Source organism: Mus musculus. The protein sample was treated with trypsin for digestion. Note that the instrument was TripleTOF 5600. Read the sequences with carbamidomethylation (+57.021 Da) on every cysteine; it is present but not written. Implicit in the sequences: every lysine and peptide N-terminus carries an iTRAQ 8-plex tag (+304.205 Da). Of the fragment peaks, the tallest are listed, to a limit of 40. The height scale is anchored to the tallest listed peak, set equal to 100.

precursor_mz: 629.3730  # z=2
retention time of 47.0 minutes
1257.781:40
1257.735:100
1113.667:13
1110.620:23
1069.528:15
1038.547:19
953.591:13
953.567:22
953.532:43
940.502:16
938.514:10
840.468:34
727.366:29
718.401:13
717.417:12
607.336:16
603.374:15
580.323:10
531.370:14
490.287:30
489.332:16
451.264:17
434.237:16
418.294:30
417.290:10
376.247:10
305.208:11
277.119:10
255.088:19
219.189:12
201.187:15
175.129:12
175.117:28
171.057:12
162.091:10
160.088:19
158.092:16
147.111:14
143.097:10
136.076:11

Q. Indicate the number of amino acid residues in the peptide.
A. 7 residues in total.

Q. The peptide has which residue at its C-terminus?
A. Arginine, R.

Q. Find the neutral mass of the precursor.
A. Computed: 1256.731 Da. Method: (m/z − 1.00728) × 2.

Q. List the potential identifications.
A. LLFEYLR (almost certain)

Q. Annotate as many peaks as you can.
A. {"136.08": "immonium Y", "158.09": "y1-NH3", "175.12": "y1", "305.21": "whole tag", "418.29": "b1", "434.24": "y3-NH3", "451.26": "y3", "531.37": "b2", "727.37": "y5", "840.47": "y6", "1257.74": "p"}

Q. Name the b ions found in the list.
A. b1 and b2.

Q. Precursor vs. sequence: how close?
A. Calculated m/z 629.3791 implies an error of -9.6 ppm.

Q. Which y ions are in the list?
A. y1, y3, y5 and y6.